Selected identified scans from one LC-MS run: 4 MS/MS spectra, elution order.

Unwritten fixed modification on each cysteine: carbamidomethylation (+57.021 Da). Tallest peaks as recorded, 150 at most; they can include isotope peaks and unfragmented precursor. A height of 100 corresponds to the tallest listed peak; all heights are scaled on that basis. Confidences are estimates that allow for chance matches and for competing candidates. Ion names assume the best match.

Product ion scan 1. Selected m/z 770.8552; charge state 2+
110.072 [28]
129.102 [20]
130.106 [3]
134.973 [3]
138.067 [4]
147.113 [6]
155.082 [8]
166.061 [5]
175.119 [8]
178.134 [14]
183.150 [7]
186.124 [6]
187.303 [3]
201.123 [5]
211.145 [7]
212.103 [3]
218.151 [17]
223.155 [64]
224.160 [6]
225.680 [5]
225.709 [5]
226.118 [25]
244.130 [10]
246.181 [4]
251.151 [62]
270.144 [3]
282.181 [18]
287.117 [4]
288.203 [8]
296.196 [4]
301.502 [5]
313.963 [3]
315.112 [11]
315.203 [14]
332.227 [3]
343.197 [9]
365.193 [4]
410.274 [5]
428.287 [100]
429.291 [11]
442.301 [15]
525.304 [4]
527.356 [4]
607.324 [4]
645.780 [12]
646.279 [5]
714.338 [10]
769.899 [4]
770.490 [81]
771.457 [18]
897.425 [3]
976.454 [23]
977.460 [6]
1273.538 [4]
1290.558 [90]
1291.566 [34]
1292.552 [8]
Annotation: 110.072 = Imm-H, 155.082 = int PG, 175.119 = y1, 183.150 = int LP-CO, 211.145 = int LP, 223.155 = a2, 224.160 = a2 isotope, 251.151 = b2, 288.203 = y2, 315.112 = int PGC, 645.780 = y11++, 646.279 = y11++ isotope, 976.454 = y8, 977.460 = y8 isotope, 1273.538 = y11-NH3, 1290.558 = y11, 1291.566 = y11 isotope
Best match: HLPGCPSCSQEIR - probable
Intensity explained: 45% | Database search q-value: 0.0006

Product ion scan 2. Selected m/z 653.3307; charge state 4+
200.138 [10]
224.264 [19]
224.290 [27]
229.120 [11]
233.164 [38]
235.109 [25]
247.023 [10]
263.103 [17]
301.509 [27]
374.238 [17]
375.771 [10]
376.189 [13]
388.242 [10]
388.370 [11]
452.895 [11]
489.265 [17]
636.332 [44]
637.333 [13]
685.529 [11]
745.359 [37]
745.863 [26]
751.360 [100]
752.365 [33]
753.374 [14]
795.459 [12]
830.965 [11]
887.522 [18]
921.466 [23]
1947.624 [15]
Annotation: 233.164 = a2, 235.109 = int FD-CO, 263.103 = int FD, 374.238 = y3, 376.189 = b3, 489.265 = y4, 636.332 = y5, 637.333 = y5 isotope, 745.359 = b13++, 745.863 = b13++ isotope, 751.360 = y6, 752.365 = y6 isotope, 753.374 = y6 2nd isotope, 921.466 = y8
Best match: LFDKKPMPSWGSDLSGIDFDNIK - probable
Intensity explained: 66% | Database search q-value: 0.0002

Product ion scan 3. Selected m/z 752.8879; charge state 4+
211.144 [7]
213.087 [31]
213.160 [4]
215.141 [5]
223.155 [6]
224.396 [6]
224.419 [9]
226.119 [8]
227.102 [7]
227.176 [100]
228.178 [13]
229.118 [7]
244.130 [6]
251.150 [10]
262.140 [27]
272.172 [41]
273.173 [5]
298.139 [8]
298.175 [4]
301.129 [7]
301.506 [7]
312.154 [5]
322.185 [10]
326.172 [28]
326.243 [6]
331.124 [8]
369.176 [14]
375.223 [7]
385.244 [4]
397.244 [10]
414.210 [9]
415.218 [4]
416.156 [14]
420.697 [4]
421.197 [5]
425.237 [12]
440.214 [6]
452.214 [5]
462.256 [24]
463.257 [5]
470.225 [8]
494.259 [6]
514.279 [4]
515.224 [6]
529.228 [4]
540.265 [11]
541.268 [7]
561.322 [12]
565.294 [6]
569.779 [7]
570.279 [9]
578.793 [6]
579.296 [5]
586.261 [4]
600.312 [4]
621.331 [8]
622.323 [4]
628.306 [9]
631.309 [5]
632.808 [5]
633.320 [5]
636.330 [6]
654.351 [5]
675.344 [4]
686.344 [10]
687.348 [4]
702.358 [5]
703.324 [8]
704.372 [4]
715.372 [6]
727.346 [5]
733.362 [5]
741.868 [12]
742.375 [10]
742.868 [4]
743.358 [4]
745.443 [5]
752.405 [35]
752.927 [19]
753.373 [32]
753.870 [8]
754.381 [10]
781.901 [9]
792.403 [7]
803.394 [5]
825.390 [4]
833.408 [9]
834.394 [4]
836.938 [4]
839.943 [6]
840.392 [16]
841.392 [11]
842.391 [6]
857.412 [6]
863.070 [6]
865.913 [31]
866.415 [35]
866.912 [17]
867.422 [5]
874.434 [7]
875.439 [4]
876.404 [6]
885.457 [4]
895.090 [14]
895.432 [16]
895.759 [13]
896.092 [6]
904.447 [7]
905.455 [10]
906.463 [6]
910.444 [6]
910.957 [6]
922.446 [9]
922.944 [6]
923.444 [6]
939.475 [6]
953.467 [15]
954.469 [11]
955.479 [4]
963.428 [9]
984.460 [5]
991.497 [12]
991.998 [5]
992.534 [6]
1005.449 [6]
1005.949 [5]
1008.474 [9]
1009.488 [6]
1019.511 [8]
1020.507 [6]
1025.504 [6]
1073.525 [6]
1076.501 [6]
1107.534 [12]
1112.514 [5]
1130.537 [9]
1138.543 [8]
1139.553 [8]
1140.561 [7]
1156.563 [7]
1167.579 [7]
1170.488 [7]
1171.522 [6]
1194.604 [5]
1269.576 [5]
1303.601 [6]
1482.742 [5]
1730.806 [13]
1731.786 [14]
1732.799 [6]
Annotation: 227.176 = b2, 228.178 = b2 isotope, 244.130 = y2-H2O, 262.140 = y2, 312.154 = int VPD, 326.172 = int PDI, 326.243 = b3, 331.124 = int ESGG, 375.223 = y3, 414.210 = int YHL, 415.218 = int VSID, 416.156 = int DYH, 425.237 = int IVPD, 462.256 = y4, 463.257 = y4 isotope, 515.224 = int VDYH, 540.265 = int PDIVD, 541.268 = int PDIVD isotope, 561.322 = y5, 569.779 = y10-H2O++, 570.279 = y10-NH3++, 578.793 = y10++, 579.296 = y10++ isotope, 703.324 = int PDIVDY, 745.443 = y7, 857.412 = y16-NH3++, 865.913 = y16++, 866.415 = y16++ isotope, 866.912 = y16++ 2nd isotope, 895.090 = y24+++, 895.432 = y24+++ isotope, 895.759 = y24+++ 2nd isotope, 896.092 = y24+++ 3rd isotope, 905.455 = y8, 906.463 = y8 isotope, 922.446 = y17++, 922.944 = y17++ isotope, 923.444 = y17++ 2nd isotope, 1019.511 = y9, 1020.507 = y9 isotope, 1138.543 = y10-H2O, 1139.553 = y10-NH3, 1140.561 = y10-NH3 isotope, 1156.563 = y10, 1730.806 = y16
Best match: IIVPDIVDYHLPESGGFHNCAIVSIDK - probable
Intensity explained: 41% | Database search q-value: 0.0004

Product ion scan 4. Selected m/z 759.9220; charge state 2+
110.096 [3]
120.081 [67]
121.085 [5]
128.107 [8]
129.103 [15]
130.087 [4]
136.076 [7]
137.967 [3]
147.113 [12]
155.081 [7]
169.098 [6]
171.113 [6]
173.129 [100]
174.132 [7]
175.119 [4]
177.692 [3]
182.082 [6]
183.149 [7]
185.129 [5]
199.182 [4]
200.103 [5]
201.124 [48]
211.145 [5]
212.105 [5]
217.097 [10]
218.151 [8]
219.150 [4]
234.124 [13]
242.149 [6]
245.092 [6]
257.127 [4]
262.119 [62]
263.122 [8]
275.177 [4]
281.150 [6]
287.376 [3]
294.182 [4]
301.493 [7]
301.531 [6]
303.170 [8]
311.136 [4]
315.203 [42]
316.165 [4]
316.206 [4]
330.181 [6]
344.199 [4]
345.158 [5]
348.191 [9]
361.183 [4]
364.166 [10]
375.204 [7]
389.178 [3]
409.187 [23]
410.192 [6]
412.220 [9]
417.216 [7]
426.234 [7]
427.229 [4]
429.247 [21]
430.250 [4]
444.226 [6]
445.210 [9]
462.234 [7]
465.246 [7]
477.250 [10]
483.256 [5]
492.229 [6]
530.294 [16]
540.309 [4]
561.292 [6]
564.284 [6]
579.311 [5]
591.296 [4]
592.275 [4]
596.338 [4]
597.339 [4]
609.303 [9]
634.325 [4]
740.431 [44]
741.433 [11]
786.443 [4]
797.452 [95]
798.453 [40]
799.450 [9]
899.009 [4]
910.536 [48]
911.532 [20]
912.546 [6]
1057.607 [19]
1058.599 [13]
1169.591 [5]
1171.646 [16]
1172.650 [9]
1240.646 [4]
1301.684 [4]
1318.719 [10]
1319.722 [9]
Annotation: 120.081 = Imm-F, 121.085 = Imm-F isotope, 129.103 = y1-H2O, 130.087 = y1-NH3, 147.113 = y1, 155.081 = int GP, 169.098 = int PA, 171.113 = int LG, 173.129 = a2, 174.132 = a2 isotope, 183.149 = int PL-CO, 201.124 = b2, 211.145 = int PL, 212.105 = int NP, 218.151 = y2, 234.124 = int FN-CO, 262.119 = int FN, 263.122 = int FN isotope, 315.203 = y3, 316.206 = y3 isotope, 330.181 = b3-H2O, 348.191 = b3, 375.204 = int NFL, 409.187 = int FNF, 410.192 = int FNF isotope, 412.220 = y4-NH3, 426.234 = int PLTN, 429.247 = y4, 430.250 = y4 isotope, 444.226 = b4-H2O, 445.210 = b4-NH3, 462.234 = b4, 530.294 = y5, 591.296 = b5-H2O, 592.275 = b5-NH3, 609.303 = b5, 740.431 = y7, 741.433 = y7 isotope, 797.452 = y8, 798.453 = y8 isotope, 799.450 = y8 2nd isotope, 910.536 = y9, 911.532 = y9 isotope, 1057.607 = y10, 1171.646 = y11, 1172.650 = y11 isotope, 1301.684 = b12, 1318.719 = y12, 1319.722 = y12 isotope
Best match: TVFNFLGPLTNPAK - confident
Intensity explained: 78% | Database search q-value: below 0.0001

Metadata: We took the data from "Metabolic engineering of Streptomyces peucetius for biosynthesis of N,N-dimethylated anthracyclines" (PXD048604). Sample from Streptomyces peucetius subsp. caesius. The protein sample was treated with trypsin for digestion. MS/MS on Q Exactive HF, fragmentation by HCD.